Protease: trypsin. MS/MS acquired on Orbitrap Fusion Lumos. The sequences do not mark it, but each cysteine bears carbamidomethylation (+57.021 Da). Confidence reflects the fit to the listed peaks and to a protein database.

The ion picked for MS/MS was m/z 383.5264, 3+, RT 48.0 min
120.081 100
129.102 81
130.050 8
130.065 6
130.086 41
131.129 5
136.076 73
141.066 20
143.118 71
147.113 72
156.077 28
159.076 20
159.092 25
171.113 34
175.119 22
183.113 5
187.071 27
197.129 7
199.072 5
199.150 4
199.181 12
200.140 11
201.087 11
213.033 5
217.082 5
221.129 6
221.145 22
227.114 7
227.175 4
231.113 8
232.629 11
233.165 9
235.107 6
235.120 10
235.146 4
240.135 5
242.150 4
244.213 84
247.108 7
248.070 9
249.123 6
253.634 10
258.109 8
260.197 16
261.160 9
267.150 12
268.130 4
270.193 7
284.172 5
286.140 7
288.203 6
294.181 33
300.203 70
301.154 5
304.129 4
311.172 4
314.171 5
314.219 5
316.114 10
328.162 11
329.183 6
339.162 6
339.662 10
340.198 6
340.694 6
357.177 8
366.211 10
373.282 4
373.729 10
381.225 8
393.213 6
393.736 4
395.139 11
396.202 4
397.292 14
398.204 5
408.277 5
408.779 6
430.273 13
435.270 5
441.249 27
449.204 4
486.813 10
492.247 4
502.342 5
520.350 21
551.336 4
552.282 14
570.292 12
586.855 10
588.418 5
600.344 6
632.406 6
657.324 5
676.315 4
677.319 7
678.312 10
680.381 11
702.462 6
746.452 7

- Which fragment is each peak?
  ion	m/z
y1 +K	147.113
y2 +F	294.181
y3 +F	441.249
y3++	221.129
y4 +E	570.292
y5 +S	657.324
b2 +AK	200.140
b3 +E	329.183
b4 +Y	492.247
y1-H2O	129.102
y1-NH3	130.086
y4-H2O	552.282
b2-NH3	183.113
b3-H2O	311.172
imm. F	120.081
imm. Y	136.076

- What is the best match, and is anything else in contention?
  AKEYSEFFK (near certain)